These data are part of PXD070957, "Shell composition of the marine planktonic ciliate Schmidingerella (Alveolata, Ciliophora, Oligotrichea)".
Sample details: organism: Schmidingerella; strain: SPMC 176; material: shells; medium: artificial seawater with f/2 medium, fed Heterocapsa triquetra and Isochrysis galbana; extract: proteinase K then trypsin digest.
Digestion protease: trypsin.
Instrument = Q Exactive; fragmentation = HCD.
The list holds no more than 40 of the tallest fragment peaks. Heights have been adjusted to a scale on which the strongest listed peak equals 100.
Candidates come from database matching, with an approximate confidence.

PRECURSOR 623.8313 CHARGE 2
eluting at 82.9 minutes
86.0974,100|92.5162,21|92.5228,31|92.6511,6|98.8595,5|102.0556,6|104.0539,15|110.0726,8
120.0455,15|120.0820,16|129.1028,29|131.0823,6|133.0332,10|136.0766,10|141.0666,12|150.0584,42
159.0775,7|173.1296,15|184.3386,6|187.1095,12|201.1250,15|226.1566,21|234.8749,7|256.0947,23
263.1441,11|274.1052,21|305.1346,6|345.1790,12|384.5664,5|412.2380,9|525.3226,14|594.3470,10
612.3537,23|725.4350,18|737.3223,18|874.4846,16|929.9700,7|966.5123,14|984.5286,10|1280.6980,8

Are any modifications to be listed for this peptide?
No, none to report.

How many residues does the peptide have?
The peptide is 11 residues long.

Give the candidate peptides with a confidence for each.
1. GTDVPKWISIM (confidence 0.99)

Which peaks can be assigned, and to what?
86.0974: imm L/I
104.0539: imm M
131.0823: a2
141.0666: b2-H2O
150.0584: y1
159.0775: b2
173.1296: IS-CO internal
201.1250: IS internal
226.1566: PK internal
256.0947: b3-H2O
263.1441: y2
274.1052: b3
412.2380: PKW internal
525.3226: PKWI internal
612.3537: PKWIS internal
725.4350: PKWISI internal
874.4846: y7
966.5123: b9-H2O
984.5286: b9

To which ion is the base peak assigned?
m/z 86.0974 = imm L/I; the immonium ion of leucine or isoleucine.

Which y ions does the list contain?
y1, y2 and y7.

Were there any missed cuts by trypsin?
Uncut after K6; total 1.